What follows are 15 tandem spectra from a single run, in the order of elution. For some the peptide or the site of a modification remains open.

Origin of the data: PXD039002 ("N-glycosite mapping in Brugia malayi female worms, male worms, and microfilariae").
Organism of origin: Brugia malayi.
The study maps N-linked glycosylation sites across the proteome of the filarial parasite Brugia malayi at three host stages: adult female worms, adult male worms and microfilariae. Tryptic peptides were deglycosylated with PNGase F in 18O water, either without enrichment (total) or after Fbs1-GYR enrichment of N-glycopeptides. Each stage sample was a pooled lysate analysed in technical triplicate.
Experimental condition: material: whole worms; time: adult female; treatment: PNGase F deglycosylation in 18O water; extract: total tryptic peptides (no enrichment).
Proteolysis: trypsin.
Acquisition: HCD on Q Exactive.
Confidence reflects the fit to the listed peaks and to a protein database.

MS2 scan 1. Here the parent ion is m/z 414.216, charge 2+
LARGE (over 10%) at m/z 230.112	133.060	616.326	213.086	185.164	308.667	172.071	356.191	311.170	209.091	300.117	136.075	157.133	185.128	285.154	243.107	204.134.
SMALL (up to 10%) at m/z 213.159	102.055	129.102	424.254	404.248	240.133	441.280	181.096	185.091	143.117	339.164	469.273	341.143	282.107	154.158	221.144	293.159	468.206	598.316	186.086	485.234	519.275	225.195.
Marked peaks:
- 133.060: y1
- 230.112: y2
- 185.128: b2
- 356.191: b4
- 469.273: b5
- 598.316: b6
- 213.086: y2-NH3
- 341.143: y3-H2O
- 339.164: b4-NH3
- 157.133: a2
- 441.280: a5
- 172.071: NG internal
- 186.086: AN internal
- 243.107: ANG internal
- 285.154: NGI internal
- 102.055: immonium E
Potential peptides:
1. LANGIEPN 99%
Precursor neutral mass: 826.417 Da

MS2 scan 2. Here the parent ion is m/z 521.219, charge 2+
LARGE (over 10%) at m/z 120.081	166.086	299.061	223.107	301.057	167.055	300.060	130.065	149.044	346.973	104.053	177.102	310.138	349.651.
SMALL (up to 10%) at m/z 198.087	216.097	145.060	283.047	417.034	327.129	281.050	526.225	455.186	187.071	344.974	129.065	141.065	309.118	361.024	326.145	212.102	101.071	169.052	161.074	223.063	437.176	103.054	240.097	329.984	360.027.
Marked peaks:
- 166.086: y1
- 223.107: y2
- 310.138: y3
- 187.071: b2
- 240.097: b3-H2O
- 327.129: b4-H2O
- 455.186: b5-H2O
- 526.225: b6-H2O
- 129.065: GA internal
- 145.060: SG internal
- 198.087: SQ-H2O internal
- 216.097: SQ internal
- 101.071: immonium Q
- 104.053: immonium M
- 120.081: immonium F
Potential peptides:
1. EGASQAGMSGF 65%
2. something unlisted 35%
Precursor neutral mass: 1040.423 Da

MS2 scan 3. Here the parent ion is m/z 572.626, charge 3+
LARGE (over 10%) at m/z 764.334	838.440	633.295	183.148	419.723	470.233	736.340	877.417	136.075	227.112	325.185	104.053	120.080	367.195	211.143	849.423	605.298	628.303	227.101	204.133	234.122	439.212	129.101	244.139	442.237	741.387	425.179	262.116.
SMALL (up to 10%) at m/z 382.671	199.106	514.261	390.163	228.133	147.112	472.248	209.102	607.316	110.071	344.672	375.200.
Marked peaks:
- 147.112: y1
- 204.133: y2
- 367.195: y3
- 514.261: y4
- 628.303: y5
- 741.387: y6
- 838.440: y7
- 419.723: y7^2
- 244.139: b2
- 470.233: b4
- 633.295: b5
- 764.334: b6
- 382.671: b6^2
- 877.417: b7
- 439.212: b7^2
- 129.101: y1-H2O
- 227.112: b2-NH3
- 442.237: a4
- 605.298: a5
- 736.340: a6
- 849.423: a7
- 183.148: LP-CO internal
- 199.106: PE-CO internal
- 211.143: LP internal
- 227.101: PE internal
- 228.133: IN internal
- 234.122: NF-CO internal
- 262.116: NF internal
- 325.185: PIN internal
- 375.200: INF internal
- 390.163: PEY internal
- 425.179: NFY internal
- 472.248: PINF internal
- 104.053: immonium M
- 120.080: immonium F
- 136.075: immonium Y
Potential peptides:
1. SRPEYMLPINFYGK selected as M+1 99%
Precursor neutral mass: 1714.856 Da (M+1 peak)

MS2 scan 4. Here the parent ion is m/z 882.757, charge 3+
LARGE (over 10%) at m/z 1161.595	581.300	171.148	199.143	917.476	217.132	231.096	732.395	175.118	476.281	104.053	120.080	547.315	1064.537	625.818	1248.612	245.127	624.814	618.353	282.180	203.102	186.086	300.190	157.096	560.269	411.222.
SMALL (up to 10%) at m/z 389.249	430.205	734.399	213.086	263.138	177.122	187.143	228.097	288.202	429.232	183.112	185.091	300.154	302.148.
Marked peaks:
- 175.118: y1
- 288.202: y2
- 389.249: y3
- 476.281: y4
- 547.315: y5
- 618.353: y6
- 732.395: y7
- 917.476: y9
- 1064.537: y10
- 1161.595: y11
- 581.300: y11^2
- 624.814: y12^2
- 199.143: b2
- 300.190: b3
- 429.232: b4
- 560.269: b5
- 282.180: b3-H2O
- 411.222: b4-H2O
- 171.148: a2
- 157.096: SP-CO internal
- 185.091: SP internal
- 186.086: GQ internal
- 203.102: TE-CO internal
- 213.086: TE-H2O internal
- 217.132: PF-CO internal
- 231.096: TE internal
- 245.127: PF internal
- 302.148: PFG internal
- 430.205: PFGQ internal
- 104.053: immonium M
- 120.080: immonium F
Potential peptides:
1. VVTEMSSSSLTSGMSPFGQNAASTIR selected as M+1 99%
Precursor neutral mass: 2645.249 Da (M+1 peak)

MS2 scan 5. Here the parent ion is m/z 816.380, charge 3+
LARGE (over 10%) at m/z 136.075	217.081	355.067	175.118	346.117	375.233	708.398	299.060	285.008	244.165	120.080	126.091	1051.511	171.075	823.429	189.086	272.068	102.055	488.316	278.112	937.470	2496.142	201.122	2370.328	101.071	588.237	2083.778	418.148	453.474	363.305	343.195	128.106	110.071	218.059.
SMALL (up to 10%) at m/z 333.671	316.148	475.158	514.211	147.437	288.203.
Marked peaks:
- 175.118: y1
- 288.203: y2
- 375.233: y3
- 488.316: y4
- 708.398: y6
- 823.429: y7
- 937.470: y8
- 1051.511: y9
- 217.081: b2
- 514.211: b5-H2O
- 189.086: a2
- 201.122: LS internal
- 218.059: C(+57.02)G internal
- 278.112: YN internal
- 316.148: ESV internal
- 346.117: C(+57.02)GQ internal
- 475.158: EC(+57.02)GQ internal
- 101.071: immonium Q
- 102.055: immonium E
- 136.075: immonium Y
Potential peptides:
1. TDESVLEC(+57.02)GQIYNNDGYLSIR selected as M+1 90%
Precursor neutral mass: 2446.118 Da (M+1 peak)

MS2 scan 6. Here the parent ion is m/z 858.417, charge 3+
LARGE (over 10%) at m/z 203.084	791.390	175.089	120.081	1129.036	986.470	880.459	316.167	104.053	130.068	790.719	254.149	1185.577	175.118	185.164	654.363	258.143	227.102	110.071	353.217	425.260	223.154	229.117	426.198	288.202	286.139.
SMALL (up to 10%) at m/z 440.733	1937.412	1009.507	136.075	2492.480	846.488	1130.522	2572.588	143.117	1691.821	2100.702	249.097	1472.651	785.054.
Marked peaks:
- 175.118: y1
- 288.202: y2
- 425.260: y3
- 654.363: y5
- 880.459: y7
- 440.733: y7^2
- 1009.507: y8
- 986.470: y17^2
- 1129.036: y20^2
- 1185.577: y21^2
- 790.719: y21^3
- 203.084: b2
- 316.167: b3
- 175.089: a2
- 227.102: EP internal
- 229.117: LN(+0.98) internal
- 286.139: LN(+0.98)G internal
- 104.053: immonium M
- 110.071: immonium H
- 120.081: immonium F
Potential peptides:
1. MALN(+0.98)GIGTIVENFSDEPETQHIR selected as M+1 90%
Precursor neutral mass: 2572.229 Da (M+1 peak)

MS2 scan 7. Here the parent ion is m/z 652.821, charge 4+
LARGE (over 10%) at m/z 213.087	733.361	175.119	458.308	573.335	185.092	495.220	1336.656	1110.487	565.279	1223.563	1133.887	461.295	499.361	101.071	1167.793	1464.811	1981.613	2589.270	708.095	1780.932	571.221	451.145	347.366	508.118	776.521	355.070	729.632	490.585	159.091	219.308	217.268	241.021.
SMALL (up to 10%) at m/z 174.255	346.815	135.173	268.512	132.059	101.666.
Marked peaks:
- 175.119: y1
- 458.308: y4
- 573.335: y5
- 733.361: y6
- 1110.487: b10
- 1223.563: b11
- 1336.656: b12
- 101.071: a2
- 495.220: DLHE internal
Potential peptides:
1. GAMQDLHELDIIPDPDIC(+57.02)DAVLR selected as M+2 90%
Precursor neutral mass: 2607.255 Da (M+2 peak)

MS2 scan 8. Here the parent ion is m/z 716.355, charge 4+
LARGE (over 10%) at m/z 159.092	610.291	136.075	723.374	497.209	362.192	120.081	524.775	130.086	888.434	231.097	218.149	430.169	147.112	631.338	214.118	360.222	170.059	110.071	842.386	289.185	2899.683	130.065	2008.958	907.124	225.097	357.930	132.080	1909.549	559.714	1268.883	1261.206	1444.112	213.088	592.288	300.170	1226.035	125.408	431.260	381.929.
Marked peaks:
- 147.112: y1
- 218.149: y2
- 289.185: y3
- 360.222: y4
- 431.260: y5
- 631.338: y7
- 888.434: y9
- 225.097: b2
- 497.209: b5
- 610.291: b6
- 723.374: b7
- 362.192: b7^2
- 130.086: y1-NH3
- 524.775: b10-H2O^2
- 213.088: TE-H2O internal
- 214.118: AAA internal
- 231.097: TE internal
- 300.170: IW internal
- 430.169: WQD internal
- 110.071: immonium H
- 136.075: immonium Y
- 159.092: immonium W
Potential peptides:
1. HSTGNLLLTEIWQDYTTQEEAAAAAK selected as M+1 90%
Precursor neutral mass: 2861.391 Da (M+1 peak)

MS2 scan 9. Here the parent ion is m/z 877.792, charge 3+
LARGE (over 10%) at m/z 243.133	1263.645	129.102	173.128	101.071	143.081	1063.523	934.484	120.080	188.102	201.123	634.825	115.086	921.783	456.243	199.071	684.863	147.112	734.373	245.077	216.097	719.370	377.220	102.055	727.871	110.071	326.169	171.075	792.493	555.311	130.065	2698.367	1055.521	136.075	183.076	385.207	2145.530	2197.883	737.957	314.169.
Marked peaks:
- 147.112: y1
- 377.220: y3
- 734.373: y6
- 934.484: y8
- 1063.523: y9
- 1263.645: y11
- 143.081: b2
- 385.207: b4
- 456.243: b5
- 555.311: b6
- 634.825: b12^2
- 727.871: b14^2
- 129.102: y1-H2O
- 115.086: a2
- 314.169: ALE internal
- 101.071: immonium Q
- 102.055: immonium E
Potential peptides:
1. AALEAVKEEAQQVSIESIDELMVK selected as M+1 99%
Precursor neutral mass: 2630.354 Da (M+1 peak)

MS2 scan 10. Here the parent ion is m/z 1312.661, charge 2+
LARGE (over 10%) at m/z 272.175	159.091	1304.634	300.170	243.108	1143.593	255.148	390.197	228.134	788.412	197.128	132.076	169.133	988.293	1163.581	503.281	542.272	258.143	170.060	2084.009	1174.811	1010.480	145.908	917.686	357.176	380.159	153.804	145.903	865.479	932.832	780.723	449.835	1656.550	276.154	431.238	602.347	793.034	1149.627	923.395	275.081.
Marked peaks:
- 276.154: y2
- 390.197: y3
- 503.281: y4
- 602.347: y5
- 788.412: y7
- 1143.593: y11
- 300.170: b2
- 542.272: b4
- 258.143: y2-H2O
- 272.175: a2
- 243.108: GNA internal
- 357.176: LNE internal
- 159.091: immonium W
Potential peptides:
1. WLNQPVLNEC(+57.02)NIGNALGEVINEK 90%
Precursor neutral mass: 2623.307 Da

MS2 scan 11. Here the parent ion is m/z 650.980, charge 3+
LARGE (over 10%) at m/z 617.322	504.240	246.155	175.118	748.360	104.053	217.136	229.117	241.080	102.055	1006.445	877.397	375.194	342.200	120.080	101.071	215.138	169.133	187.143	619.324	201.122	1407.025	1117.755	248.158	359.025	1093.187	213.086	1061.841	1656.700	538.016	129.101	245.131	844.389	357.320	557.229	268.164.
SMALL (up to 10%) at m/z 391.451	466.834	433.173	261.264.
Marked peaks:
- 175.118: y1
- 246.155: y2
- 375.194: y3
- 504.240: y4
- 617.322: y5
- 748.360: y6
- 877.397: y7
- 1006.445: y8
- 229.117: b2
- 342.200: b3
- 201.122: a2
- 187.143: TL-CO internal
- 215.138: TL internal
- 217.136: LM-CO internal
- 245.131: LM internal
- 101.071: immonium Q
- 102.055: immonium E
- 104.053: immonium M
Potential peptides:
1. LDLMETLQEEMIEEAR selected as M+1 99%
Precursor neutral mass: 1949.918 Da (M+1 peak)

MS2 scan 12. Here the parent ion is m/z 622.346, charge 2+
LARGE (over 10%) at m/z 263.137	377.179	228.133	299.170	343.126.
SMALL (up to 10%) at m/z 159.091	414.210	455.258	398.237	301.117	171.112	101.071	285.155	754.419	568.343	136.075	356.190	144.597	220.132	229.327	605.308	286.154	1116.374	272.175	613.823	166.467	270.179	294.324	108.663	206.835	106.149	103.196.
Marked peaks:
- 263.137: y2
- 377.179: y3
- 171.112: b2
- 270.179: b3
- 398.237: b4
- 568.343: b6
- 754.419: b7
- 613.823: precursor-NH3^2
- 228.133: VQ internal
- 285.155: GVQ internal
- 286.154: VW internal
- 299.170: VQA internal
- 356.190: GVQA internal
- 414.210: WLN internal
- 101.071: immonium Q
- 159.091: immonium W
Potential peptides:
1. LGVQAVWLNPF 99%
Precursor neutral mass: 1242.677 Da

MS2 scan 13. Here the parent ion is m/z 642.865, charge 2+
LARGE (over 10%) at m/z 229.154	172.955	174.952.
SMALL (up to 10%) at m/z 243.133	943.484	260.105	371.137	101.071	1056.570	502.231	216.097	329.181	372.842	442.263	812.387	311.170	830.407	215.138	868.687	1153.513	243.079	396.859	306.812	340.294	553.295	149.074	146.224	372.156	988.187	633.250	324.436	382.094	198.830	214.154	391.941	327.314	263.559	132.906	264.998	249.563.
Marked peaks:
- 229.154: y2
- 243.133: b2
- 502.231: b4
- 830.407: b7
- 943.484: b8
- 1056.570: b9
- 812.387: b7-H2O
- 215.138: a2
- 216.097: SQ internal
- 260.105: MQ internal
- 311.170: QLS-H2O internal
- 329.181: QLS internal
- 442.263: LSQL internal
- 101.071: immonium Q
Potential peptides:
1. IEMQLSQLIPL 99%
Precursor neutral mass: 1283.715 Da

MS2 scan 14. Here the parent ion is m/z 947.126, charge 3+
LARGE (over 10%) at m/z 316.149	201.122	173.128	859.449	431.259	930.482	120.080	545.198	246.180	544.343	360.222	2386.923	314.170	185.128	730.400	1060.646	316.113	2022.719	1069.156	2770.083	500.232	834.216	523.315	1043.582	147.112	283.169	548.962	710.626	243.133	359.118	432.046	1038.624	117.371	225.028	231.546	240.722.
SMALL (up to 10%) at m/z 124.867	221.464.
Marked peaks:
- 147.112: y1
- 246.180: y2
- 360.222: y3
- 431.259: y4
- 544.343: y5
- 730.400: y7
- 859.449: y8
- 930.482: y9
- 201.122: b2
- 316.149: b3
- 173.128: a2
- 185.128: AI internal
- 243.133: IE internal
- 314.170: AIE internal
- 316.113: AED internal
- 359.118: GGEN(+0.98) internal
- 120.080: immonium F
Potential peptides:
1. TVDISYGGEN(+0.98)GFNQAIELAEDALANVK 70%
2. TVDISYGGENGFN(+0.98)QAIELAEDALANVK 15%
3. something unlisted 15%
Precursor neutral mass: 2838.356 Da

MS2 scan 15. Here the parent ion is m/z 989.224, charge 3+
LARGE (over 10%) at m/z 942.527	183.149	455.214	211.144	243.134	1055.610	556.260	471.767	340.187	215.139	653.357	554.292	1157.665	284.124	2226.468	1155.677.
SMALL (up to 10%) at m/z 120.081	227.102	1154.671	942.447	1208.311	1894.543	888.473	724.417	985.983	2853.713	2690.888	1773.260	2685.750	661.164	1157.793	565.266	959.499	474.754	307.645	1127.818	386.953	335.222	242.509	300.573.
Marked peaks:
- 942.527: y9
- 471.767: y9^2
- 1055.610: y10
- 1154.671: y11
- 243.134: b2
- 340.187: b3
- 724.417: b7
- 215.139: a2
- 284.124: PEG internal
- 455.214: PLED internal
- 120.081: immonium F
- 1155.677: y11 13C
Potential peptides:
1. IEPIISAATFITPLEDVVLPEGANLTLK selected as M+1 60%
2. something unlisted 40%
Precursor neutral mass: 2964.650 Da (M+1 peak)